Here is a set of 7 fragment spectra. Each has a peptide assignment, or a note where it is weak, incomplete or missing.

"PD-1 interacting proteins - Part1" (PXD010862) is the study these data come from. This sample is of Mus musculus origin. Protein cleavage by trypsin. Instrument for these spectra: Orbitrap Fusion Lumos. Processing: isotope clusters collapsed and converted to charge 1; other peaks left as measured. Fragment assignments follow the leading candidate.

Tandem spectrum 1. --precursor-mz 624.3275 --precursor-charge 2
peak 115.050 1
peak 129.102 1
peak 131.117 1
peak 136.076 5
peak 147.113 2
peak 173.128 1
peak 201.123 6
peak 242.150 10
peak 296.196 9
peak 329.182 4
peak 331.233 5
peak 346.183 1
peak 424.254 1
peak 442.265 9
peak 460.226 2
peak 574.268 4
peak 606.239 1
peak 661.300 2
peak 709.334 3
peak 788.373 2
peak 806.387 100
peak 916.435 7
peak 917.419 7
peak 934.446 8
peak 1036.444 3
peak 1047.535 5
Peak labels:
| m/z | ion |
|---|---|
| 147.113 | y1 +K |
| 709.334 | y7 |
| 806.387 | y8 +P |
| 934.446 | y9 +Q |
| 1047.535 | y10 +L |
| 201.123 | b2 +LS |
| 442.265 | b4 +LQ |
| 129.102 | y1-H2O |
| 788.373 | y8-H2O |
| 916.435 | y9-H2O |
| 917.419 | y9-NH3 |
| 296.196 | b3-H2O |
| 424.254 | b4-H2O |
| 173.128 | a2 |
| 242.150 | int LQ |
| 329.182 | int SLQ |
Best hit: LSLQPSSGETTK (0.90)

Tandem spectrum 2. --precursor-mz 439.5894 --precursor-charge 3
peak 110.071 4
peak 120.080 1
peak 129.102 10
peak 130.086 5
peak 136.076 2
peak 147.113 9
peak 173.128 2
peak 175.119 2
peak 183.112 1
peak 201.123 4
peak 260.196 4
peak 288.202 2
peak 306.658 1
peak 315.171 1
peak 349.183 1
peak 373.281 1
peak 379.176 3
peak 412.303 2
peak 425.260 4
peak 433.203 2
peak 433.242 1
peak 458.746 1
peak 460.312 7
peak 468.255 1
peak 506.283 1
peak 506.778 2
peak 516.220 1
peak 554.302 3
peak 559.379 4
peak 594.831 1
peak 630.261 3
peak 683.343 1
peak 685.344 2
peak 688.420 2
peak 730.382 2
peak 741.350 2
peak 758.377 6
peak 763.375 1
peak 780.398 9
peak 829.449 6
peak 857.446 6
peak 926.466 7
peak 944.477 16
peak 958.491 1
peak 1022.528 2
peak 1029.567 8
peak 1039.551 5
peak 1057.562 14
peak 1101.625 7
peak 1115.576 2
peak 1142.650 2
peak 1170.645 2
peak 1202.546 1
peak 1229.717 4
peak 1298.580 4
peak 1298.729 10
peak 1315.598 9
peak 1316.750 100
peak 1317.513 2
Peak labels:
| m/z | ion |
|---|---|
| 147.113 | y1 +K |
| 260.196 | y2 +L |
| 373.281 | y3 +I |
| 460.312 | y4 +S |
| 559.379 | y5 +V |
| 688.420 | y6 +E |
| 1101.625 | y9 +REQ |
| 1229.717 | y10 +K |
| 315.171 | b5^2+ |
| 758.377 | b6 +E |
| 857.446 | b7 +V |
| 944.477 | b8 +S |
| 1057.562 | b9 +I |
| 1170.645 | b10 +L |
| 129.102 | y1-H2O |
| 130.086 | y1-NH3 |
| 306.658 | b5-NH3^2+ |
| 741.350 | b6-NH3 |
| 926.466 | b8-H2O |
| 1039.551 | b9-H2O |
| 730.382 | a6 |
| 829.449 | a7 |
| 1029.567 | a9 |
| 1142.650 | a10 |
| 1316.750 | prec |
Best hit: SKREQEVSILK (0.99)

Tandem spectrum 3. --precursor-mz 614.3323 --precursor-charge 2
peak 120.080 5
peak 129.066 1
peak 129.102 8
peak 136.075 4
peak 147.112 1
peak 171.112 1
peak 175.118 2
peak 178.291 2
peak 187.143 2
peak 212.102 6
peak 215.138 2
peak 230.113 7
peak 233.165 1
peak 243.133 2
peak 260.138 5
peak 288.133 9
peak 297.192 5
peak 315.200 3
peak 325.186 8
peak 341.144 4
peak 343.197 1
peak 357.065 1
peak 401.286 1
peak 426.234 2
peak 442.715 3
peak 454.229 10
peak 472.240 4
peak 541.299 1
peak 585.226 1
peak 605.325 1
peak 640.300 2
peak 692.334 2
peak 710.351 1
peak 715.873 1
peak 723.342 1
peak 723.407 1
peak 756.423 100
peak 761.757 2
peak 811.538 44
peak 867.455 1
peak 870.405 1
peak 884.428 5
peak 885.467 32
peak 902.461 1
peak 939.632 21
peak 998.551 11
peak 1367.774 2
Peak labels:
| m/z | ion |
|---|---|
| 175.118 | y1 +R |
| 401.286 | y3 +LL |
| 756.423 | y6 +PEE |
| 885.467 | y7 +E |
| 998.551 | y8 +L |
| 129.066 | b2 +GA |
| 230.113 | b3 +T |
| 343.197 | b4 +L |
| 472.240 | b5 +E |
| 867.455 | y7-H2O |
| 541.299 | y9-H2O^2+ |
| 212.102 | b3-H2O |
| 325.186 | b4-H2O |
| 454.229 | b5-H2O |
| 315.200 | a4 |
| 605.325 | prec-H2O^2+ |
| 187.143 | int TL-CO |
| 215.138 | int TL |
| 243.133 | int LE |
Best hit: GATLEPEELLR (0.99)

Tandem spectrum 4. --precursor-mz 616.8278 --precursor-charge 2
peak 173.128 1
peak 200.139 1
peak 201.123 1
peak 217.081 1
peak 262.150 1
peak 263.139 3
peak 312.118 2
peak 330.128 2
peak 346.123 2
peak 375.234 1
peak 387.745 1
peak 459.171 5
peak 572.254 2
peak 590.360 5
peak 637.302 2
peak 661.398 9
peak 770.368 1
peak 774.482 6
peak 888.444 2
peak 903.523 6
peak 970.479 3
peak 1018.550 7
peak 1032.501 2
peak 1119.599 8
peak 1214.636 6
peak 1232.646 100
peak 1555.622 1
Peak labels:
| m/z | ion |
|---|---|
| 262.150 | y2 +SR |
| 375.234 | y3 +L |
| 590.360 | y5 +SK |
| 661.398 | y6 +A |
| 774.482 | y7 +L |
| 387.745 | y7^2+ |
| 903.523 | y8 +E |
| 1018.550 | y9 +D |
| 1119.599 | y10 +T |
| 330.128 | b3 +(ac)-ATD |
| 459.171 | b4 +E |
| 572.254 | b5 +L |
| 312.118 | b3-H2O |
| 1232.646 | prec |
| 346.123 | int TDE |
Best hit: (ac)-ATDELASKLSR (0.99)

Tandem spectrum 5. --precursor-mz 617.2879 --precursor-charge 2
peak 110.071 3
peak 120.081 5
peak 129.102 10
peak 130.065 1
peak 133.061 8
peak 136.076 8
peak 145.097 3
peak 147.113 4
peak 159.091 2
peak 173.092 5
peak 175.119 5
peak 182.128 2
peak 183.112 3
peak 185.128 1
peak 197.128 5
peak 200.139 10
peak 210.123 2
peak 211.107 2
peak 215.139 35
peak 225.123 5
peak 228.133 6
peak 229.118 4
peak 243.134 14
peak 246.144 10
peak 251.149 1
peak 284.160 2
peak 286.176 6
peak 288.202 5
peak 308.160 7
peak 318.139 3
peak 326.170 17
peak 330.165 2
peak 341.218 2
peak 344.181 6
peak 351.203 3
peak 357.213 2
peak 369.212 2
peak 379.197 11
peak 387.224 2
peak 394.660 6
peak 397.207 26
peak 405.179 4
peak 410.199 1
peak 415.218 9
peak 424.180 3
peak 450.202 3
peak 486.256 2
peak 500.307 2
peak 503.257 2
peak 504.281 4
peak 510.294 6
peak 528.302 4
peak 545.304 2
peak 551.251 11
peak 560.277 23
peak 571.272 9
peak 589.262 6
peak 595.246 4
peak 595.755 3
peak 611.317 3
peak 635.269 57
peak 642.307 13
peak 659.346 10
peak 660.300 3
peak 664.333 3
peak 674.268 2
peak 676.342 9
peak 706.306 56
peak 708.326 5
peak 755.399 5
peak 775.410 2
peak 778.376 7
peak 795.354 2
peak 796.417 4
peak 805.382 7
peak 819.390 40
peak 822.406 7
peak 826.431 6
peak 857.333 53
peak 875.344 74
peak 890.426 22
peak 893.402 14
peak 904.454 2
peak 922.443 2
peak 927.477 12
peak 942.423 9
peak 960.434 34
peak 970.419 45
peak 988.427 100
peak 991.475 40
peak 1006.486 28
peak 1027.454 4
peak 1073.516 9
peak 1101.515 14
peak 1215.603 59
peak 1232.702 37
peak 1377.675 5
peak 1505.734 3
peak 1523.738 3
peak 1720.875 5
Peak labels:
| m/z | ion |
|---|---|
| 175.119 | y1 +R |
| 676.342 | y6 |
| 805.382 | y7 +E |
| 904.454 | y8 +V |
| 991.475 | y9 +S |
| 988.427 | b9 |
| 970.419 | b9-H2O |
| 960.434 | a9 |
Best hit: QNSVESDLDAR (0.50); else other (0.50)

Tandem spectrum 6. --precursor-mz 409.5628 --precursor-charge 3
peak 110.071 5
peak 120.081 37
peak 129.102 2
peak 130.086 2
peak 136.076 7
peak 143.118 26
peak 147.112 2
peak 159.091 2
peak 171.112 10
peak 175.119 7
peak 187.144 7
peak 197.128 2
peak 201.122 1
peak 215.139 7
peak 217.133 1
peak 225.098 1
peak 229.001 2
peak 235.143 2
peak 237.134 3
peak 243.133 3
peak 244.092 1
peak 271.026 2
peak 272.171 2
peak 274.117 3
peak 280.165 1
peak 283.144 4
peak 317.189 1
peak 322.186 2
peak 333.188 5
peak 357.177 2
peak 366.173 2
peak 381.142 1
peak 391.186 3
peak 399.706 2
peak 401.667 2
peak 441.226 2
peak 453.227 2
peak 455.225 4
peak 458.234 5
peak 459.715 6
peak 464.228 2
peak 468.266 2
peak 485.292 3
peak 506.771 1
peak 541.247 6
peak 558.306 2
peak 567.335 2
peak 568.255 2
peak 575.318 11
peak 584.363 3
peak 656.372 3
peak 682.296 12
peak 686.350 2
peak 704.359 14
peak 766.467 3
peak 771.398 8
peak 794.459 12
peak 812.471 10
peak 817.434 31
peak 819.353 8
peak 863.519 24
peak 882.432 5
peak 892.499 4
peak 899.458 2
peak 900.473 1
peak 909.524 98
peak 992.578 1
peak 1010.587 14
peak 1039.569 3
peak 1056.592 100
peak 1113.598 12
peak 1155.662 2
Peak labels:
| m/z | ion |
|---|---|
| 147.112 | y1 +K |
| 458.234 | y4 +SHS |
| 656.372 | y6 +VV |
| 771.398 | y7 +D |
| 899.458 | y8 +Q |
| 506.771 | y9^2+ +L |
| 1113.598 | y10 +T |
| 215.139 | b2 +IT |
| 129.102 | y1-H2O |
| 130.086 | y1-NH3 |
| 882.432 | y8-NH3 |
| 441.226 | y8-H2O^2+ |
| 197.128 | b2-H2O |
| 187.144 | a2 |
| 110.071 | imm H |
Best hit: ITLQDVVSHSK (0.90)

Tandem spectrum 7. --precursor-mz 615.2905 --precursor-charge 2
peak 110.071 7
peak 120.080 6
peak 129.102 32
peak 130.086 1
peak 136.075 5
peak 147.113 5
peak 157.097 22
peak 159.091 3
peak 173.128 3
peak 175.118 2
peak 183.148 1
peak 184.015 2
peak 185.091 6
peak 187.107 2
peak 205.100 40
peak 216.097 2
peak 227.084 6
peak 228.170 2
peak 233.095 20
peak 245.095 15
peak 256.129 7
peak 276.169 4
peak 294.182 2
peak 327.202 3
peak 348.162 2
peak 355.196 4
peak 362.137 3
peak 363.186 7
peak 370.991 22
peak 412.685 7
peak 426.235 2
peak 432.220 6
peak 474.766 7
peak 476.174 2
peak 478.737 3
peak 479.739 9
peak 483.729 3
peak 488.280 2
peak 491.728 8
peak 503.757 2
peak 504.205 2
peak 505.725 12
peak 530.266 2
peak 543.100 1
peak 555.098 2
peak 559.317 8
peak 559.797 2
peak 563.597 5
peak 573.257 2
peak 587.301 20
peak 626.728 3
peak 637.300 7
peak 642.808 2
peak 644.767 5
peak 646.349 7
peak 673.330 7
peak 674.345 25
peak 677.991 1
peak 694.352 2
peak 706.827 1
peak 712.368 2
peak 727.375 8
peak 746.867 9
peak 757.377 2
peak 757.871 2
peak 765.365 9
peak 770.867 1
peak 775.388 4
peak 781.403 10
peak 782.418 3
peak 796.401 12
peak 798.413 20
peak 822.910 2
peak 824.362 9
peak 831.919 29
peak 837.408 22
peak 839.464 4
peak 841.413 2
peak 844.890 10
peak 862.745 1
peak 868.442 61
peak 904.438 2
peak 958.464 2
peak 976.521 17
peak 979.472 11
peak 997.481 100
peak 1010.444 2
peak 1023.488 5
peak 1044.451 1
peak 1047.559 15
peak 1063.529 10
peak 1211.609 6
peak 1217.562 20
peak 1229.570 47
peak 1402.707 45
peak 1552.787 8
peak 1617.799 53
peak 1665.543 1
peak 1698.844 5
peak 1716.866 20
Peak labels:
| m/z | ion |
|---|---|
| 147.113 | y1 +K |
| 363.186 | y3 +TD |
| 781.403 | y7 |
| 868.442 | y8 +S |
| 997.481 | y9 +E |
| 233.095 | b2 +TM |
| 362.137 | b3 +E |
| 129.102 | y1-H2O |
| 130.086 | y1-NH3 |
| 979.472 | y9-H2O |
| 205.100 | a2 |
| 1229.570 | prec |
| 120.080 | imm F |
Best hit: TMESGTFITDK (0.99)